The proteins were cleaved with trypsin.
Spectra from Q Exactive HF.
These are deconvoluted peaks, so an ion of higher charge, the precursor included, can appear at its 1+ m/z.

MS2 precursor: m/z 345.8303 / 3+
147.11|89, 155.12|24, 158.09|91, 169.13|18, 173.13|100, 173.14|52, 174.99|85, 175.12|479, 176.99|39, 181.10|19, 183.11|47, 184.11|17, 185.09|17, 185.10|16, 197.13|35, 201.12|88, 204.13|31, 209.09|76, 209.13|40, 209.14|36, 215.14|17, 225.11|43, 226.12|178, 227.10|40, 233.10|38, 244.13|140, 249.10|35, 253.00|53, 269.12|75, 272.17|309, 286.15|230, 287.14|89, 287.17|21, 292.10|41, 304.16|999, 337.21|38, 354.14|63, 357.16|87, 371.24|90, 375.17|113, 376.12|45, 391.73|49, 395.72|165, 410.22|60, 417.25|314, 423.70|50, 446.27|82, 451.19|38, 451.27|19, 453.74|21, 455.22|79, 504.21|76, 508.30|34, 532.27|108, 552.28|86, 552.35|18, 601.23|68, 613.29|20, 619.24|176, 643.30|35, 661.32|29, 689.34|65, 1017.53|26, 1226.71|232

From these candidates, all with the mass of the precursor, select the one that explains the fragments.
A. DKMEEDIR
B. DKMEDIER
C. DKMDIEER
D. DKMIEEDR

B, i.e. DKMEDIER. A count of matched b and y ions gives 6 for A, 10 for B, 5 for C and 4 for D.

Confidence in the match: confident
Ion assignments: 158.09 [y1-NH3], 175.12 [y1], 209.13 [y3²⁺], 226.12 [b2-H2O], 227.10 [b2-NH3], 244.13 [b2], 286.15 [y2-H2O], 287.14 [y2-NH3], 304.16 [y2], 357.16 [b3-H2O], 375.17 [b3], 376.12 [MED internal], 417.25 [y3], 504.21 [b4], 532.27 [y4], 601.23 [b5-H2O], 619.24 [b5], 643.30 [y5-H2O], 661.32 [y5]